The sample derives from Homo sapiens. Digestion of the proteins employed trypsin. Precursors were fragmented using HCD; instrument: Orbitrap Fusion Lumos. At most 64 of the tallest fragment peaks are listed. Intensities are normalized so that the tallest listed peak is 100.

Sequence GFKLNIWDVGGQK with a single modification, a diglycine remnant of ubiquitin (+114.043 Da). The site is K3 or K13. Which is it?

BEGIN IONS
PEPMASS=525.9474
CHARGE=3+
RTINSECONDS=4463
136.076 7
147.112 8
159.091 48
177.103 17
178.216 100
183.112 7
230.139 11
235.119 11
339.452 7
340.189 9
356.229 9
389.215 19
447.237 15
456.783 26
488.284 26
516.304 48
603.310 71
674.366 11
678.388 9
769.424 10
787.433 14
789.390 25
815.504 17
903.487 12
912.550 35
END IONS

With the modification at K3, the peptide reads GFK(gg)LNIWDVGGQK. The ion evidence from y(5) at 488.284, y(6) at 603.310 and y(7) at 789.390 matches a modified K3 and not a modification on K13.

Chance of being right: 99%
Fragment annotation: 147.112 y(1), 389.215 y(4), 488.284 y(5), 603.310 y(6), 789.390 y(7), 447.237 b(3), 674.366 b(5), 787.433 b(6), 769.424 b(6)-H2O, 177.103 a(2), 356.229 int(K(gg)L), 159.091 immonium W